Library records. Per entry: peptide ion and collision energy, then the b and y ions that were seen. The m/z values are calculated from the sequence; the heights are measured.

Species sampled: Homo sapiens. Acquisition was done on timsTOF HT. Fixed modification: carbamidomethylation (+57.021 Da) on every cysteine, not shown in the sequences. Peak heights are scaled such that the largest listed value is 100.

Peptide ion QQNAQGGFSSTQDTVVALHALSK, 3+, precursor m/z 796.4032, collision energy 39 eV
234.145 <10> [y2+]  257.124 <23> [b2+]  334.708 <10> [y6++]  347.229 <16> [y3+]  370.227 <7> [y7++]  371.167 <21> [b3+]  418.266 <26> [y4+]  419.761 <14> [y8++]  442.204 <36> [b4+]  469.295 <9> [y9++]
519.819 <15> [y10++]  555.325 <56> [y5+]  570.263 <27> [b5+]  577.332 <11> [y11++]  627.285 <4> [b6+]  641.362 <21> [y12++]  668.409 <48> [y6+]  684.306 <24> [b7+]  691.886 <20> [y13++]  735.402 <3> [y14++]
739.446 <96> [y7+]  778.918 <29> [y15++]  831.374 <17> [b8+]  838.515 <100> [y8+]  852.452 <6> [y16++]  880.963 <10> [y17++]  909.473 <85> [y18++]  918.406 <23> [b9+]  937.583 <35> [y9+]  973.503 <17> [y19++]
985.472 <7> [b19++]  1005.438 <4> [b10+]  1009.021 <18> [y20++]  1020.990 <4> [b20++]  1038.631 <39> [y10+]  1066.043 <14> [y21++]  1077.532 <4> [b21++]  1106.486 <9> [b11+]  1121.048 <4> [b22++]  1130.072 <5> [y22++]
1153.658 <44> [y11+]  1234.545 <5> [b12+]  1281.716 <16> [y12+]  1349.572 <9> [b13+]  1382.764 <7> [y13+]  1450.619 <3> [b14+]  1469.796 <7> [y14+]  1556.828 <3> [y15+]

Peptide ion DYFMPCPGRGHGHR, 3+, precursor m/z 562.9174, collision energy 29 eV
279.098 <49> [b2+]  426.166 <32> [b3+]  437.231 <39> [y8++]  506.258 <19> [y4+]  517.246 <34> [y9++]  563.280 <28> [y5+]  565.773 <100> [y10++]  631.293 <25> [y11++]  704.827 <70> [y12++]  1130.538 <22> [y10+]

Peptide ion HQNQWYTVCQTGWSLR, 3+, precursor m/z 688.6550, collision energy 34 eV
266.125 <100> [b2+]  375.235 <32> [y3+]  380.168 <39> [b3+]  479.712 <74> [b7++]  508.226 <76> [b4+]  553.774 <61> [y9++]  561.314 <37> [y4+]  618.336 <76> [y5+]  694.306 <48> [b5+]  719.383 <50> [y6+]
847.442 <41> [y7+]  857.369 <42> [b6+]  958.417 <81> [b7+]  1007.473 <41> [y8+]  1057.485 <50> [b8+]  1106.541 <50> [y9+]  1217.516 <31> [b9+]

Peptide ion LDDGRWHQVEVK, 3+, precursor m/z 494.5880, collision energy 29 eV
246.181 <31> [y2+]  375.224 <28> [y3+]  504.736 <37> [b8++]  554.270 <20> [b9++]  557.268 <26> [b5+]  569.809 <38> [y9++]  602.351 <17> [y5+]  618.791 <45> [b10++]  627.323 <38> [y10++]  684.836 <100> [y11++]
739.410 <22> [y6+]  880.406 <15> [b7+]  925.489 <35> [y7+]  1008.465 <31> [b8+]  1107.533 <23> [b9+]

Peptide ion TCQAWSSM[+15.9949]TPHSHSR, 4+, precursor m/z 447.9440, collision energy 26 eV
360.680 <100> [y6++]  390.144 <36> [b3+]  399.210 <59> [y3+]  461.181 <60> [b4+]  486.242 <54> [y4+]  528.238 <71> [y9++]  623.301 <29> [y5+]  720.354 <57> [y6+]

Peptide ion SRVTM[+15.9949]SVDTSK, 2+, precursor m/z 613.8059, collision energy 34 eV
335.193 <67> [y3+]  444.257 <77> [b4+]  450.219 <47> [y4+]  549.288 <82> [y5+]  636.320 <56> [y6+]  678.324 <65> [b6+]  777.392 <100> [b7+]  892.419 <70> [b8+]  983.471 <42> [y9+]  993.467 <56> [b9+]
1080.499 <58> [b10+]

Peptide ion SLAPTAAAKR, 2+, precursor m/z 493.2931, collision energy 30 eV
445.288 <42> [y4+]  516.325 <100> [y5+]  617.373 <65> [y6+]  714.426 <88> [y7+]  785.463 <63> [y8+]

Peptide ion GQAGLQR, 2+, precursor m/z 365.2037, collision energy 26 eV
303.178 <24> [y2+]  314.146 <8> [b4+]  416.262 <16> [y3+]  427.230 <8> [b5+]  473.283 <78> [y4+]  544.320 <100> [y5+]

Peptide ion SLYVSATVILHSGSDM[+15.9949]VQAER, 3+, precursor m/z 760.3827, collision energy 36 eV
304.162 <30> [y2+]  364.187 <86> [b3+]  375.199 <30> [y3+]  463.255 <22> [b4+]  503.257 <46> [y4+]  550.287 <37> [b5+]  602.326 <31> [y5+]  616.770 <38> [y11++]  621.324 <18> [b6+]  673.312 <37> [y12++]
722.372 <18> [b7+]  729.854 <44> [y13++]  749.361 <34> [y6+]  779.388 <44> [y14++]  821.440 <19> [b8+]  829.912 <64> [y15++]  864.388 <20> [y7+]  865.431 <77> [y16++]  908.947 <100> [y17++]  951.420 <14> [y8+]
958.481 <90> [y18++]  1008.441 <34> [y9+]  1040.012 <81> [y19++]  1095.474 <38> [y10+]  1096.554 <36> [y20++]  1232.532 <36> [y11+]  1345.616 <22> [y12+]  1458.701 <25> [y13+]

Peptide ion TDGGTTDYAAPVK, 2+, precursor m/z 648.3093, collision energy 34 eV
246.181 <47> [y2+]  331.125 <34> [b4+]  343.234 <25> [y3+]  414.271 <45> [y4+]  432.173 <24> [b5+]  485.308 <39> [y5+]  533.220 <49> [b6+]  648.247 <53> [b7+]  648.372 <39> [y6+]  763.398 <61> [y7+]
811.310 <40> [b8+]  864.446 <100> [y8+]  882.348 <38> [b9+]  953.385 <31> [b10+]  965.494 <24> [y9+]  1022.515 <43> [y10+]  1079.537 <34> [y11+]  1194.564 <17> [y12+]

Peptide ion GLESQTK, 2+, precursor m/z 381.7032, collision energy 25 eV
248.160 <15> [y2+]  387.187 <20> [b4+]  463.251 <31> [y4+]  592.294 <100> [y5+]  705.378 <28> [y6+]

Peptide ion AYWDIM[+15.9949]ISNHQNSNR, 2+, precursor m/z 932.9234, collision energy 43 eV
376.194 <68> [y3+]  421.187 <39> [b3+]  490.237 <54> [y4+]  536.214 <70> [b4+]  618.295 <93> [y5+]  649.298 <42> [b5+]  755.354 <60> [y6+]  796.333 <82> [b6+]  869.397 <63> [y7+]  909.417 <36> [b7+]
956.429 <61> [y8+]  996.450 <43> [b8+]  1069.513 <100> [y9+]  1216.549 <29> [y10+]  1247.551 <46> [b10+]  1329.633 <32> [y11+]

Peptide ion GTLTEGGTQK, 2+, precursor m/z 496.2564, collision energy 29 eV
376.219 <62> [y3+]  490.262 <46> [y5+]  619.305 <25> [y6+]  720.352 <100> [y7+]  833.436 <40> [y8+]

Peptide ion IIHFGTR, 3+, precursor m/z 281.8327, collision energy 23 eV
276.167 <37> [y2+]  309.161 <100> [y5++]  333.188 <39> [y3+]  480.257 <65> [y4+]  617.315 <45> [y5+]